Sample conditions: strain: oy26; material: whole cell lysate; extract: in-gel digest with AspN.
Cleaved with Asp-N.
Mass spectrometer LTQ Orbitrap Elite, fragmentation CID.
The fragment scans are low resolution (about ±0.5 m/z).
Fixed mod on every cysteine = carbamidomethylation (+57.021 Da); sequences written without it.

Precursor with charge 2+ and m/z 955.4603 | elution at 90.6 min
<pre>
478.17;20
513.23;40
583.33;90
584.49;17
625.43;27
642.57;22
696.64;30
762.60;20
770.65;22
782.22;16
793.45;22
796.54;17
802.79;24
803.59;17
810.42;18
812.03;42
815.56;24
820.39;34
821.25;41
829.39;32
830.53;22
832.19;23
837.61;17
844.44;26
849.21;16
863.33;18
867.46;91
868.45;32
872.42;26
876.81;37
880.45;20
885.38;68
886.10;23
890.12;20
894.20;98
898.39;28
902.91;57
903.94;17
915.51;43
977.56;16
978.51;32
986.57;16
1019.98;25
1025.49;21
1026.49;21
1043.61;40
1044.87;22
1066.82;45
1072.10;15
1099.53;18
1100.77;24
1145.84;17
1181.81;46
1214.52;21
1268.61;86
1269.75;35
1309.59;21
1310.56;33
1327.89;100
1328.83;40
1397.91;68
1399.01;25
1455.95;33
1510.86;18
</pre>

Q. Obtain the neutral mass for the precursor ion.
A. 1908.906 Da, calculated as (m/z − 1.00728) × 2.

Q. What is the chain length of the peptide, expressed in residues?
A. Its length is 18 residues.

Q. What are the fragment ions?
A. 583.33 is y5, 696.64 is y6 +I, 810.42 is y7 +N, 867.46 is y8 +G, 1066.82 is y10 +AQ, 1181.81 is y11 +D, 1268.61 is y12 +S, 1397.91 is y13 +E, 1510.86 is y14 +L, 513.23 is b5, 642.57 is b6 +E, 844.44 is b8 +SD, 915.51 is b9 +A, 1043.61 is b10 +Q, 1100.77 is b11 +G, 1214.52 is b12 +N, 1327.89 is b13 +I, 1455.95 is b14 +K, 625.43 is b6-NH3, 1025.49 is b10-H2O, 898.39 is y17^2 or b9-NH3, 584.49 is y5 13C, 868.45 is y8 13C, 1269.75 is y12 13C, 1328.83 is b13 13C, 1399.01 is y13 13C

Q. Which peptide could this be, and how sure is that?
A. DLGNLESDAQGNIKTTFS, high

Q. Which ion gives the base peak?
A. The m/z 1327.89 peak is b13, meaning the first 13 residues (DLGNLESDAQGNI), charge 1+.

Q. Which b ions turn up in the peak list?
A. b5, b6, b8, b9, b10, b11, b12, b13 and b14.

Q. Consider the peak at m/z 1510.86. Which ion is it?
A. The ion at m/z 1510.86 is y14, corresponding to the last 14 residues (LESDAQGNIKTTFS), charge 1+.

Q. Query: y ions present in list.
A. y5, y6, y7, y8, y10, y11, y12, y13 and y14.